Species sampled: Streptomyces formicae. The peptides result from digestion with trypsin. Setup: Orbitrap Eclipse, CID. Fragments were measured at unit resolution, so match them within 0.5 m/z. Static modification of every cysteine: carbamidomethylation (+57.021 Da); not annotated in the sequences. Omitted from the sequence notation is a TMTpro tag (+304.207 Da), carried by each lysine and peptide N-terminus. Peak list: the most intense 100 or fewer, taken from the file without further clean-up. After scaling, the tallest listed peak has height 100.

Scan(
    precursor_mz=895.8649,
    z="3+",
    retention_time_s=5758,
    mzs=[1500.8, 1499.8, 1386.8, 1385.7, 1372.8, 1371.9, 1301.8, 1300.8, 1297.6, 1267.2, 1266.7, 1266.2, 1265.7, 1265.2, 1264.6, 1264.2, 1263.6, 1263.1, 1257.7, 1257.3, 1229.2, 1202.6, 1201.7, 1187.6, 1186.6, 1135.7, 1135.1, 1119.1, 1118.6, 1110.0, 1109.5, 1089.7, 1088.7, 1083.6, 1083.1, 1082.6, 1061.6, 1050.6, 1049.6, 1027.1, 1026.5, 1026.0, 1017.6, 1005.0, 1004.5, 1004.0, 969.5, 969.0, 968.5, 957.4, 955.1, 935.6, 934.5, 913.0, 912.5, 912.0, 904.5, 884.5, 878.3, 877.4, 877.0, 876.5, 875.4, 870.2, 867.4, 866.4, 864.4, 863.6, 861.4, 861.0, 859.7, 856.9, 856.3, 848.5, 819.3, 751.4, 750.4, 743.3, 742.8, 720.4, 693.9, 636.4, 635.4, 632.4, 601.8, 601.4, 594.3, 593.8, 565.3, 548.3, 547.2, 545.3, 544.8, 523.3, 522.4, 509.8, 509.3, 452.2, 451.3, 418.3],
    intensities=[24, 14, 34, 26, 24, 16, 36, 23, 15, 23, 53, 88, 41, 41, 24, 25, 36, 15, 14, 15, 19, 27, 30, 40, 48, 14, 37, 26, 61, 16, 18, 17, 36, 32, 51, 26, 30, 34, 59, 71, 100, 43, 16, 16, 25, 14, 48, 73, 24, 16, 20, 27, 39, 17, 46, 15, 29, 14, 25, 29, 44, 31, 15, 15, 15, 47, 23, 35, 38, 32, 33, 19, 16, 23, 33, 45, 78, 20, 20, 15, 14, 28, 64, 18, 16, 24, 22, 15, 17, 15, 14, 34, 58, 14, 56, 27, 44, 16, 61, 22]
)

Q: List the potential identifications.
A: ITLGTNIALVAQHDAIDLAK (confidence 99%)

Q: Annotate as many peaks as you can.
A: 418.3 b1, 451.3 y1, 452.2 y1 13C, 522.4 y2, 523.3 y2 13C, 593.8 y8²⁺, 632.4 b3, 635.4 y3, 636.4 y3 13C, 742.8 y11²⁺, 750.4 y4, 751.4 y4 13C, 819.3 b13²⁺, 863.6 y5, 864.4 y5 13C, 877.0 b14²⁺, 904.5 b6, 912.5 b15²⁺, 934.5 y6, 935.6 y6 13C, 969.0 b16²⁺, 1017.6 b7, 1026.5 b17²⁺, 1049.6 y7, 1050.6 y7 13C, 1083.1 b18²⁺, 1088.7 b8, 1089.7 b8 13C, 1118.6 b19²⁺, 1135.1 y19²⁺, 1186.6 y8, 1187.6 y8 13C, 1201.7 b9, 1202.6 b9 13C, 1297.6 y9-NH3, 1300.8 b10, 1371.9 b11, 1385.7 y10, 1499.8 b12

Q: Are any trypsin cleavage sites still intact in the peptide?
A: None were missed.

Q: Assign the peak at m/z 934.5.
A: m/z 934.5 represents y6, namely the last 6 residues (AIDLAK), charge 1+.

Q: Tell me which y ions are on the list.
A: y1, y2, y3, y4, y5, y6, y7, y8, y10, y11 and y19.